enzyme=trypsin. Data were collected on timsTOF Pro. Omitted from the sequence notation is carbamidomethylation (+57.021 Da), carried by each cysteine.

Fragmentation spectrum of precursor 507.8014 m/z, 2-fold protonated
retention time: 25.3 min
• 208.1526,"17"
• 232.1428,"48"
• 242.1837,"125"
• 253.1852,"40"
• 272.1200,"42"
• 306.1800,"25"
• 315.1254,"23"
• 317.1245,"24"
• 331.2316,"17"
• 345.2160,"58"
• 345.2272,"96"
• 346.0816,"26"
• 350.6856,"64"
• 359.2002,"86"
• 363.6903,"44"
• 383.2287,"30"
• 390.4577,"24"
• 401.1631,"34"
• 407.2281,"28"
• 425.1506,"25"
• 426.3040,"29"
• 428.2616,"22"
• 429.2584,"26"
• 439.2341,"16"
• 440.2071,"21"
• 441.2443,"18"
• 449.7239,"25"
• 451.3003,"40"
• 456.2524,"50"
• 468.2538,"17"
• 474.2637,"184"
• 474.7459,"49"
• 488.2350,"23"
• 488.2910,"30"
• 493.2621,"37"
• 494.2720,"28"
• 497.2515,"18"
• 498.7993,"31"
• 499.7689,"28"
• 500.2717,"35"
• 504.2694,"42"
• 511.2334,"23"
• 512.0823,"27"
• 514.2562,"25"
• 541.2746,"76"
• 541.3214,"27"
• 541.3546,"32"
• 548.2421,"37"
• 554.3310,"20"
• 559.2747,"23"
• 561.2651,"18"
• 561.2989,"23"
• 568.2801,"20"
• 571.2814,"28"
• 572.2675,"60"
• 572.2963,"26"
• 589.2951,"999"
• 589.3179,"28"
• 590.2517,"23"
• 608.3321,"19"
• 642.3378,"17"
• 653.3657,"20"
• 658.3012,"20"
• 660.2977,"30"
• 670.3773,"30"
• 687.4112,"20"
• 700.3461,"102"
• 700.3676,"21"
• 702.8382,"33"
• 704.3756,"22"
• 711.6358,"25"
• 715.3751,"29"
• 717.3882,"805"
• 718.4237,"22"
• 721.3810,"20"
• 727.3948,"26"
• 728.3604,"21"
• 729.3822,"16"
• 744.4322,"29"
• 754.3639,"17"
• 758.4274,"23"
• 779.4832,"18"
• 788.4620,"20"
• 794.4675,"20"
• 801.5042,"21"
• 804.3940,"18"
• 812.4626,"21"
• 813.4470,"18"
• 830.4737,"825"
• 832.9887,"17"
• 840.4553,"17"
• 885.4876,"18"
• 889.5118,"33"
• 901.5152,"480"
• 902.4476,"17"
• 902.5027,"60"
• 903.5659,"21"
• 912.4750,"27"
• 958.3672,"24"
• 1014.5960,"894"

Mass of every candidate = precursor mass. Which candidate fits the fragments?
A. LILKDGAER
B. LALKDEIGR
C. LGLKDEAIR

LALKDEIGR, choice B.

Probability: 99%
Labelled peaks: 232.1428 is y2, 345.2272 is y3, 474.2637 is y4, 589.2951 is y5, 717.3882 is y6, 359.2002 is y6 2+, 830.4737 is y7, 901.5152 is y8, 426.3040 is b4, 670.3773 is b6, 456.2524 is y4-H2O, 571.2814 is y5-H2O, 572.2675 is y5-NH3, 700.3676 is y6-NH3, 350.6856 is y6-NH3 2+, 812.4626 is y7-H2O, 813.4470 is y7-NH3, 407.2281 is y7-NH3 2+, 383.2287 is b7-H2O 2+, 498.7993 is precursor-H2O 2+, 1014.5960 is precursor